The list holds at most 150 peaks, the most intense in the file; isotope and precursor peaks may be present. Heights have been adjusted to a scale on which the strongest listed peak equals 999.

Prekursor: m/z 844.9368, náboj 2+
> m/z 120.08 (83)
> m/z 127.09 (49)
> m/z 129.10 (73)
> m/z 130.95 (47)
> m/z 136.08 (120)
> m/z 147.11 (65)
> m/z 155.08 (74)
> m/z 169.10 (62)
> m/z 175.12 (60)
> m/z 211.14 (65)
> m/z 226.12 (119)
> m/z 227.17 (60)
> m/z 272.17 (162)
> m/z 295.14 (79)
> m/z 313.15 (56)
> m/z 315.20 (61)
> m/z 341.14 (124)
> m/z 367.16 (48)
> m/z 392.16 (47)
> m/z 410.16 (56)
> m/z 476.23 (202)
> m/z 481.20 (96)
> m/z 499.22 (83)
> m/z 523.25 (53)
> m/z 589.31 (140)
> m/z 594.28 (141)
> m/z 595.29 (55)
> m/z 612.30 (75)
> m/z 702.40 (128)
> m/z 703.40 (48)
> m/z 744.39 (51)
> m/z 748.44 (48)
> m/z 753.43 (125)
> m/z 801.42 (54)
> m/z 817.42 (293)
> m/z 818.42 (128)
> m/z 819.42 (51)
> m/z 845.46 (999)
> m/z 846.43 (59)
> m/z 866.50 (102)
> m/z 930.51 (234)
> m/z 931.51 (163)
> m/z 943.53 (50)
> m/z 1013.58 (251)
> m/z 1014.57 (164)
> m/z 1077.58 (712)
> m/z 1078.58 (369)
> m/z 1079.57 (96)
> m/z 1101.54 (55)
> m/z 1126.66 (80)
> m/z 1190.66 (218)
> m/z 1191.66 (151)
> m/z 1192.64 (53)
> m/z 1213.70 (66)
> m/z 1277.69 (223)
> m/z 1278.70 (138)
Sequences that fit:
1. ADGPASIFIDIIGM(ox)PR (0.99)
PTMs: oxidation on M14
Formula: C75H121N19O23S
Mass error: -0.8 ppm
Bond coverage: 11 of 15
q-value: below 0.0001
Observed mass: 1687.859 Da
Order not fixed by the main ion series: A1-P4, G13-M14
Assigned peaks: 1077.58 -> y9+, 1078.58 -> y9+ isotope, 817.42 -> y7+, 1013.58 -> y9-CH4SO+, 930.51 -> y8+, 1277.69 -> y11+, 1190.66 -> y10+, 476.23 -> y4+, 931.51 -> y8+ isotope, 272.17 -> y2+, 1191.66 -> y10+ isotope, 594.28 -> b7-H2O+, 589.31 -> y5+, 1278.70 -> y11+ isotope, 702.40 -> y6+, 818.42 -> y7+ isotope, 753.43 -> y7-CH4SO+, 341.14 -> b4+, 226.12 -> internal-GPA, 481.20 -> b6-H2O+, 499.22 -> b6+, 120.08 -> imm(F), 1126.66 -> y10-CH4SO+, 612.30 -> b7+, 155.08 -> internal-GP, 1213.70 -> y11-CH4SO+, 169.10 -> internal-PA, 175.12 -> y1+, 313.15 -> a4+, 595.29 -> b7-H2O+ isotope, 819.42 -> y7+ 2nd isotope, 127.09 -> internal-GP-CO, 703.40 -> y6+ isotope

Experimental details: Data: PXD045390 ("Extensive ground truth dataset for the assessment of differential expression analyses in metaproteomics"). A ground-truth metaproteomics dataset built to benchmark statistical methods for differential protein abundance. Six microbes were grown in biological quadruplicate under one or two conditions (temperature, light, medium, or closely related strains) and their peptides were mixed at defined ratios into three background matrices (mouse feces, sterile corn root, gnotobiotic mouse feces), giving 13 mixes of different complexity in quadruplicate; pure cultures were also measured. Protease: trypsin. Recorded with HCD fragmentation (instrument: Orbitrap Exploris 480).